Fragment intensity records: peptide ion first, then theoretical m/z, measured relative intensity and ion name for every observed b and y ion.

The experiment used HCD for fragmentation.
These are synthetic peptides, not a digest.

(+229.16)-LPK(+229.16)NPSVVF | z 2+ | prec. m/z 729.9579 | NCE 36
m/z: 166.086; abundance: 0.020; ann: y_1 / m/z: 265.155; abundance: 0.040; ann: y_2 / m/z: 343.254; abundance: 0.400; ann: b_1
m/z: 456.308; abundance: 0.290; ann: b_4^2+ / m/z: 504.834; abundance: 0.070; ann: b_5^2+ / m/z: 548.350; abundance: 1.000; ann: b_6^2+
m/z: 597.884; abundance: 0.790; ann: b_7^2+ / m/z: 647.418; abundance: 0.350; ann: b_8^2+ / m/z: 797.565; abundance: 0.020; ann: b_3
m/z: 911.608; abundance: 0.090; ann: b_4 / m/z: 1008.661; abundance: 0.020; ann: b_5 / m/z: 1019.609; abundance: 0.030; ann: y_7
m/z: 1095.693; abundance: 0.030; ann: b_6 / m/z: 1116.661; abundance: 0.420; ann: y_8 / m/z: 1194.761; abundance: 0.020; ann: b_7

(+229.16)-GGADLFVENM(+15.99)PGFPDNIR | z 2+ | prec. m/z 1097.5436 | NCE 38
m/z: 175.119; abundance: 0.210; ann: y_1 / m/z: 287.192; abundance: 0.080; ann: b_1 / m/z: 288.203; abundance: 0.050; ann: y_2
m/z: 344.213; abundance: 0.080; ann: b_2 / m/z: 402.246; abundance: 0.560; ann: y_3 / m/z: 415.250; abundance: 0.110; ann: b_3
m/z: 517.273; abundance: 0.020; ann: y_4 / m/z: 530.277; abundance: 1.000; ann: b_4 / m/z: 614.326; abundance: 0.180; ann: y_5
m/z: 643.361; abundance: 0.300; ann: b_5 / m/z: 761.394; abundance: 0.040; ann: y_6 / m/z: 790.430; abundance: 0.370; ann: b_6
m/z: 818.416; abundance: 0.020; ann: y_7 / m/z: 889.498; abundance: 0.190; ann: b_7 / m/z: 915.468; abundance: 0.230; ann: y_8
m/z: 1018.541; abundance: 0.140; ann: b_8 / m/z: 1132.584; abundance: 0.140; ann: b_9 / m/z: 1279.619; abundance: 0.010; ann: b_10

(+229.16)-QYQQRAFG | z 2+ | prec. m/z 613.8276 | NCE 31
m/z: 223.108; abundance: 0.380; ann: y_2 / m/z: 294.145; abundance: 0.050; ann: y_3 / m/z: 358.229; abundance: 0.770; ann: b_1
m/z: 450.246; abundance: 0.190; ann: y_4 / m/z: 467.259; abundance: 1.000; ann: b_5^2+ / m/z: 502.777; abundance: 0.320; ann: b_6^2+
m/z: 521.292; abundance: 0.590; ann: b_2 / m/z: 576.312; abundance: 0.490; ann: b_7^2+ / m/z: 578.305; abundance: 0.200; ann: y_5
m/z: 649.351; abundance: 0.970; ann: b_3 / m/z: 706.363; abundance: 0.250; ann: y_6 / m/z: 777.409; abundance: 0.400; ann: b_4
m/z: 869.426; abundance: 0.910; ann: y_7

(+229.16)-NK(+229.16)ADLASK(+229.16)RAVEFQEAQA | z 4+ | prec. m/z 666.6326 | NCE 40
m/z: 218.114; abundance: 0.256; ann: y_2 / m/z: 289.151; abundance: 0.037; ann: y_3 / m/z: 344.213; abundance: 0.122; ann: b_1
m/z: 351.239; abundance: 0.122; ann: b_2^2+ / m/z: 386.758; abundance: 0.061; ann: b_3^2+ / m/z: 444.271; abundance: 1.000; ann: b_4^2+
m/z: 500.813; abundance: 0.122; ann: b_5^2+ / m/z: 505.987; abundance: 0.049; ann: b_8^3+ / m/z: 536.332; abundance: 0.085; ann: b_6^2+
m/z: 579.848; abundance: 0.024; ann: b_7^2+ / m/z: 581.700; abundance: 0.037; ann: b_10^3+ / m/z: 614.722; abundance: 0.061; ann: b_11^3+
m/z: 657.737; abundance: 0.366; ann: b_12^3+ / m/z: 706.759; abundance: 0.219; ann: b_13^3+ / m/z: 749.446; abundance: 0.476; ann: b_14^3+
m/z: 792.460; abundance: 0.451; ann: b_15^3+ / m/z: 816.139; abundance: 0.098; ann: b_16^3+ / m/z: 887.535; abundance: 0.207; ann: b_4
m/z: 888.994; abundance: 0.012; ann: y_14^2+ / m/z: 986.101; abundance: 0.049; ann: b_12^2+ / m/z: 1059.635; abundance: 0.037; ann: b_13^2+
m/z: 1123.665; abundance: 0.037; ann: b_14^2+

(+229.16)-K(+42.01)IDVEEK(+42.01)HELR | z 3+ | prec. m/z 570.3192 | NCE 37
m/z: 175.119; abundance: 0.270; ann: y_1 / m/z: 200.642; abundance: 0.050; ann: b_1^2+ / m/z: 257.184; abundance: 0.010; ann: b_2^2+
m/z: 277.656; abundance: 0.200; ann: y_4^2+ / m/z: 288.203; abundance: 0.430; ann: y_2 / m/z: 314.697; abundance: 0.100; ann: b_3^2+
m/z: 362.709; abundance: 0.080; ann: y_5^2+ / m/z: 400.276; abundance: 0.520; ann: b_1 / m/z: 417.246; abundance: 0.290; ann: y_3
m/z: 427.230; abundance: 0.020; ann: y_6^2+ / m/z: 491.751; abundance: 0.020; ann: y_7^2+ / m/z: 513.360; abundance: 0.230; ann: b_2
m/z: 541.285; abundance: 0.020; ann: y_8^2+ / m/z: 554.305; abundance: 0.480; ann: y_4 / m/z: 628.387; abundance: 1.000; ann: b_3
m/z: 724.410; abundance: 0.170; ann: y_5 / m/z: 727.455; abundance: 0.240; ann: b_4 / m/z: 853.453; abundance: 0.170; ann: y_6
m/z: 856.498; abundance: 0.150; ann: b_5 / m/z: 982.495; abundance: 0.070; ann: y_7 / m/z: 985.540; abundance: 0.100; ann: b_6
m/z: 1081.564; abundance: 0.020; ann: y_8 / m/z: 1155.646; abundance: 0.020; ann: b_7

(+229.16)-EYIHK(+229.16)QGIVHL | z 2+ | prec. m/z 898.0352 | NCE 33
m/z: 269.161; abundance: 0.460; ann: y_2 / m/z: 359.213; abundance: 0.170; ann: b_1 / m/z: 368.229; abundance: 0.140; ann: y_3
m/z: 481.313; abundance: 0.020; ann: y_4 / m/z: 522.276; abundance: 0.180; ann: b_2 / m/z: 538.335; abundance: 0.080; ann: y_5
m/z: 565.342; abundance: 0.070; ann: b_5^2+ / m/z: 580.859; abundance: 0.030; ann: y_8^2+ / m/z: 629.371; abundance: 0.100; ann: b_6^2+
m/z: 635.360; abundance: 0.200; ann: b_3 / m/z: 637.401; abundance: 0.020; ann: y_9^2+ / m/z: 657.882; abundance: 0.330; ann: b_7^2+
m/z: 666.393; abundance: 0.040; ann: y_6 / m/z: 714.424; abundance: 0.710; ann: b_8^2+ / m/z: 718.932; abundance: 0.060; ann: y_10^2+
m/z: 763.958; abundance: 1.000; ann: b_9^2+ / m/z: 772.419; abundance: 0.120; ann: b_4 / m/z: 832.488; abundance: 0.640; ann: b_10^2+
m/z: 1023.651; abundance: 0.090; ann: y_7 / m/z: 1129.677; abundance: 0.070; ann: b_5 / m/z: 1160.710; abundance: 0.120; ann: y_8
m/z: 1257.736; abundance: 0.050; ann: b_6 / m/z: 1273.794; abundance: 0.050; ann: y_9 / m/z: 1314.757; abundance: 0.050; ann: b_7
m/z: 1427.841; abundance: 0.090; ann: b_8 / m/z: 1436.858; abundance: 0.040; ann: y_10 / m/z: 1526.910; abundance: 0.100; ann: b_9

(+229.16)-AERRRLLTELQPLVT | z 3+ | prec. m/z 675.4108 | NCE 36
m/z: 120.066; abundance: 0.092; ann: y_1 / m/z: 219.134; abundance: 0.139; ann: y_2 / m/z: 301.207; abundance: 0.031; ann: b_1
m/z: 429.271; abundance: 0.062; ann: y_4 / m/z: 430.250; abundance: 0.092; ann: b_2 / m/z: 670.413; abundance: 0.031; ann: y_6
m/z: 677.909; abundance: 0.154; ann: b_9^2+ / m/z: 734.451; abundance: 0.185; ann: b_10^2+ / m/z: 797.991; abundance: 0.062; ann: y_13^2+
m/z: 798.481; abundance: 1.000; ann: b_11^2+ / m/z: 847.007; abundance: 0.092; ann: b_12^2+ / m/z: 903.549; abundance: 0.246; ann: b_13^2+
m/z: 953.083; abundance: 0.031; ann: b_14^2+